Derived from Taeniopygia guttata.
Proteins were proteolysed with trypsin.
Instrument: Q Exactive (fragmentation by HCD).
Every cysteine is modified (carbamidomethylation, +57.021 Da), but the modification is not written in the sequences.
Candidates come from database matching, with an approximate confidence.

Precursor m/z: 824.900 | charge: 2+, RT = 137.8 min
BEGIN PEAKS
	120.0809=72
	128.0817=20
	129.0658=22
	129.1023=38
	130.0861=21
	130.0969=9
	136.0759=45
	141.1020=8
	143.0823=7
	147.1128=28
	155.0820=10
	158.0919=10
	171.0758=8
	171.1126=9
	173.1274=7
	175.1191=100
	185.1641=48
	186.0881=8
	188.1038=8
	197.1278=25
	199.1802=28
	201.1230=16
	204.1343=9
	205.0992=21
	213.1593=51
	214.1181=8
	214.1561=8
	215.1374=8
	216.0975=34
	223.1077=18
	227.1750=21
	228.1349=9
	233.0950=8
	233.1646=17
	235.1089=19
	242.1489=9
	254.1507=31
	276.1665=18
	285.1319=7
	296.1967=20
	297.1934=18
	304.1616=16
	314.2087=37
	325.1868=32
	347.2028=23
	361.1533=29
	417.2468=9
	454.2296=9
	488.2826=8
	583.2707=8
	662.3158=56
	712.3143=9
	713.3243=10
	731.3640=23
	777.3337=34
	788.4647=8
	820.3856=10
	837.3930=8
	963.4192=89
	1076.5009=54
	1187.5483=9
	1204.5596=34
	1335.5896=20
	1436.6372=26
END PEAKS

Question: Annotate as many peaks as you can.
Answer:
- internal AG, 129.0658
- y1-NH3+, 158.0919
- internal VT-CO, 173.1274
- y1+, 175.1191
- a2+, 185.1641
- internal VT, 201.1230
- internal TM-CO, 205.0992
- b2+, 213.1593
- internal QI-CO, 214.1561
- internal TM, 233.0950
- internal QI, 242.1489
- b3-H2O+, 296.1967
- y2+, 304.1616
- b3+, 314.2087
- internal TMQ, 361.1533
- y6+, 662.3158
- y7+, 777.3337
- y8+, 963.4192
- y9+, 1076.5009
- y10-NH3+, 1187.5483
- y10+, 1204.5596
- y11+, 1335.5896
- y12+, 1436.6372

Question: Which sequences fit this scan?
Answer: LVTMQIWDTAGQ[Deamidated]ER, probable

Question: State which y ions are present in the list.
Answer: y1, y2, y6, y7, y8, y9, y10, y11 and y12.

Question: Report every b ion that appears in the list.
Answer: b2 and b3.

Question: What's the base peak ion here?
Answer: The ion observed at m/z 175.1191 is y1+. It represents the last residue (R), charge 1+.